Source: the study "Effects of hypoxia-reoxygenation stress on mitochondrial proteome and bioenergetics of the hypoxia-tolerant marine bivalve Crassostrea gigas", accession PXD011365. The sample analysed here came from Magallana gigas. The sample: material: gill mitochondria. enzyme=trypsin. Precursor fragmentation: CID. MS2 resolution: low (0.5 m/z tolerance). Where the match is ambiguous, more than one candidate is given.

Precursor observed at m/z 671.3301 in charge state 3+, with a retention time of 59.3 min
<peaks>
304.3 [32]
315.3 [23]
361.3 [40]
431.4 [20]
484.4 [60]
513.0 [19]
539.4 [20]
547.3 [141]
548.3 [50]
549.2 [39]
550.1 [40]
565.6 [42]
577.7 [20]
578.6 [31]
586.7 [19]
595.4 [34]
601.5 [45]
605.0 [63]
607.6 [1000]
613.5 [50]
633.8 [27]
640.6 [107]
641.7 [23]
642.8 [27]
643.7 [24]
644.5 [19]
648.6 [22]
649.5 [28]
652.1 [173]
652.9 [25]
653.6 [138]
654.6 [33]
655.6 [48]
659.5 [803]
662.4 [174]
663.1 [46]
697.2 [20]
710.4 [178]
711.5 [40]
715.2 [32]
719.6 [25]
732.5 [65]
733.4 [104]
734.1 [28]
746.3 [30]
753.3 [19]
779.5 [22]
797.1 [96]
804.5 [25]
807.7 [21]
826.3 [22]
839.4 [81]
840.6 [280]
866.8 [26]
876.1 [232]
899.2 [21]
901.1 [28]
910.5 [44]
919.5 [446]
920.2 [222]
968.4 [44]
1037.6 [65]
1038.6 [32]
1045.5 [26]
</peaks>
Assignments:
361.3	y2 +WR
547.3	y4 +GE
710.4	y5 +Y
839.4	y6 +E
605.0	y9++ +LQK
640.6	y10++ +A
732.5	y12++ +LA
797.1	y13++ +E
840.6	y14++ +S
876.1	y15++ +A
662.4	b7
733.4	b8 +A
804.5	b9 +A
1045.5	b11 +LQ
652.1	b13++ +KE
607.6	y16-H2O+++
919.5	y16++ or b17++
711.5	y5 M+1
Best candidate: SSSASELAALQKEYGEWR
How sure: confident, 99%
Calculated mass: 2010.9647 Da; Precursor error: +1.9 ppm; Share of listed intensity explained: 57%; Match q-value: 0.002; From protein: DUF885 domain-containing protein (A0A8W8ITS4); Position in protein: 22-39; Protein's organism: Magallana gigas; Precursor neutral mass: 2010.968 Da; Specificity: one end was not made by the enzyme